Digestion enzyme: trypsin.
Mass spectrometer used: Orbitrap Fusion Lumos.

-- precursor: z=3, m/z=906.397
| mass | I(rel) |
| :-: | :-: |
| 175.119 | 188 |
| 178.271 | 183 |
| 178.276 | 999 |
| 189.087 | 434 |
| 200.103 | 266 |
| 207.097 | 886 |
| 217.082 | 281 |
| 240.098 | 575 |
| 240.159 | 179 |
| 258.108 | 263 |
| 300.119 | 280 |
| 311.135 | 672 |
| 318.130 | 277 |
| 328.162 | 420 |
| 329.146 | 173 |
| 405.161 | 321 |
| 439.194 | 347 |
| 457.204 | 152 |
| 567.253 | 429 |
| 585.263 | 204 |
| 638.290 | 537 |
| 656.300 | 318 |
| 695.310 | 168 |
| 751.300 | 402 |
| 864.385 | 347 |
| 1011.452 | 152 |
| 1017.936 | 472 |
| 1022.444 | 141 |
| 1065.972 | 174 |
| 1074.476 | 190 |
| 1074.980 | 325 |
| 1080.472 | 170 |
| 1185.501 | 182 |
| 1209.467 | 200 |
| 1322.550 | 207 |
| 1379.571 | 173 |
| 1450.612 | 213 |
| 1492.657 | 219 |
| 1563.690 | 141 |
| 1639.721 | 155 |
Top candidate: EQAQQAGLDDEVPHGQESDLFSETS
Match probability: 90%
Close rivals: none
Monoisotopic mass: 2716.1736 Da
Matched intensity: 66%
Cleavages seen: 9 of 24
Cleavage: one end was not made by the enzyme
Fragment assignments: 207.097 y(2) | 311.135 b(3)-H2O | 240.098 b(2)-H2O | 638.290 b(6)-H2O | 1017.936 b(19)^2 | 189.087 y(2)-H2O | 567.253 b(5)-H2O | 328.162 int(QAQ) | 439.194 b(4)-H2O | 1074.980 b(20)^2 M+1 | 405.161 y(4)-H2O | 656.300 b(6) | 217.082 int(ES) | 318.130 y(3)-H2O | 200.103 int(QA) | 258.108 b(2) | 585.263 b(5) | 1074.476 b(20)^2 | 1185.501 b(11) | 1065.972 b(20)-NH3^2 | 329.146 b(3) | 695.310 b(7)-H2O | 457.204 b(4) | 1022.444 y(19)-H2O^2